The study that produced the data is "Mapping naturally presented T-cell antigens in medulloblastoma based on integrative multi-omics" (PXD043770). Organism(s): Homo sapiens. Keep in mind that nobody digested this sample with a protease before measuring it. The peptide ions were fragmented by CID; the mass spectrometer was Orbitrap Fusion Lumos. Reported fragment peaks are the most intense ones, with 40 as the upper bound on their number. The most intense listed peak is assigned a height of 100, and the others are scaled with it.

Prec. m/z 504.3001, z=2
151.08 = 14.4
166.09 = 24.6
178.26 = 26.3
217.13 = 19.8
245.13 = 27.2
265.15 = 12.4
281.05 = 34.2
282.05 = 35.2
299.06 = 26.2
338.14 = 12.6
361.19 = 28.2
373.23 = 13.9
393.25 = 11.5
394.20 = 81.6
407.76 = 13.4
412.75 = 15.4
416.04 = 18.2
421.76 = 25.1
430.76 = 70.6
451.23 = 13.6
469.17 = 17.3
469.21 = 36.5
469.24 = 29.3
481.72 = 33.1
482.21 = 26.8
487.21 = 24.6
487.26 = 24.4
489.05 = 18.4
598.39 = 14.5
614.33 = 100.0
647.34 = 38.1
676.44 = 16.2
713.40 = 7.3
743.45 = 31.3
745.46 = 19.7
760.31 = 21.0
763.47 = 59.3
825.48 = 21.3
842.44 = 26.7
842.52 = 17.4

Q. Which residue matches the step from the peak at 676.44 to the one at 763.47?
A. Observed 87.03, residue mass 87.03, matched to serine (S).

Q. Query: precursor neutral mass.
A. First m/z − 1.00728, then × 2: 1006.586 Da.

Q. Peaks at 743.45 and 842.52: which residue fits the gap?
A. The distance between the peaks is 99.07, which fits the residue mass of valine (V), 99.07.

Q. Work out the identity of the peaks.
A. 166.09: y1, 217.13: a2, 245.13: b2, 265.15: y2, 373.23: y7-18(2+), 393.25: y3, 412.75: b8-18(2+), 421.76: b8(2+), 430.76: y8(2+), 676.44: y6, 743.45: b7, 745.46: y7-18, 763.47: y7, 842.52: b8

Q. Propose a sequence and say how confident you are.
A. FPSGIIKVF, probability 99%

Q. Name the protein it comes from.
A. F-BAR domain only protein 2 (FCHO2, Q0JRZ9), residues 577 to 585.

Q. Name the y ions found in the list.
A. y1, y2, y3, y6, y7 and y8.

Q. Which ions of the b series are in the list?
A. b2, b7 and b8.